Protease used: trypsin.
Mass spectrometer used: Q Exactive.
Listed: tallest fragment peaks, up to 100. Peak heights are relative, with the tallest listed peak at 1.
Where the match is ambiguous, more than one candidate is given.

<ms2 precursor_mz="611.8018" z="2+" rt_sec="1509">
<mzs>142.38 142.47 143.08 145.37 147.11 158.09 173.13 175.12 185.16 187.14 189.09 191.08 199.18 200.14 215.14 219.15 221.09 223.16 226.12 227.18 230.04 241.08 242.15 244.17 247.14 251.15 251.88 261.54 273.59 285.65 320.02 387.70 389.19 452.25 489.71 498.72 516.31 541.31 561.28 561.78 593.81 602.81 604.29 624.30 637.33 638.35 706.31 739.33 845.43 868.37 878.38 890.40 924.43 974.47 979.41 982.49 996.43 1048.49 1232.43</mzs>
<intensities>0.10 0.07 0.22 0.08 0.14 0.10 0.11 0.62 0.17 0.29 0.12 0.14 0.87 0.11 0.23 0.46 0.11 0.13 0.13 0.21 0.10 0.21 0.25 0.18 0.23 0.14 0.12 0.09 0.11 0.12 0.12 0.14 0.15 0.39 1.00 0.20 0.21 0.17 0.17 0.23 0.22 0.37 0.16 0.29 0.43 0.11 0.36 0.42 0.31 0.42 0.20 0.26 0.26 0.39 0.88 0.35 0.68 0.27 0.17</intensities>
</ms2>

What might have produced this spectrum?
- LLQEDGDSFAK 0.99

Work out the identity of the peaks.
y1+ 147.11; a2+ 199.18; y2-H2O+ 200.14; b2+ 227.18; y4+ 452.25; y9-H2O++ 489.71; y9++ 498.72; y6+ 624.30; y7+ 739.33; y8+ 868.37; y9-NH3+ 979.41; y9+ 996.43

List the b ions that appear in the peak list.
b2.

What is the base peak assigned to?
The annotation at m/z 489.71 is y9-H2O++, which stands for the last 9 residues (QEDGDSFAK), charge 2+ after loss of water.